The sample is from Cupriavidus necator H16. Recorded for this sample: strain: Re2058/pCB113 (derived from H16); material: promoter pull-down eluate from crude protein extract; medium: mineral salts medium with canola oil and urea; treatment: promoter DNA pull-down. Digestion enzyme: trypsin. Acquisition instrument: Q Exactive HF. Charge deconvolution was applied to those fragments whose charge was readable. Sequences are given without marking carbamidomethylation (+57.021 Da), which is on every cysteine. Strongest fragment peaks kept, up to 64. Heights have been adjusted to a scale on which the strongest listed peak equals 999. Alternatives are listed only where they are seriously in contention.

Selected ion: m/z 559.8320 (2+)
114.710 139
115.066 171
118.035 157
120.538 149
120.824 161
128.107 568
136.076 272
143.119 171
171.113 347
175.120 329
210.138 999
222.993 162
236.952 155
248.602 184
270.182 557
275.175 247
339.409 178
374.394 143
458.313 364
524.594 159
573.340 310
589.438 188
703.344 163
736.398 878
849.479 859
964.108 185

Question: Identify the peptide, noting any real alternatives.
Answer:
#1 LGVLYDLLGR: 99%

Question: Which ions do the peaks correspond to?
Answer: [(736.40, "y6"), (849.48, "y7"), (270.18, "b3"), (458.31, "y4"), (171.11, "b2"), (175.12, "y1"), (573.34, "y5"), (136.08, "imm. Y"), (143.12, "a2")]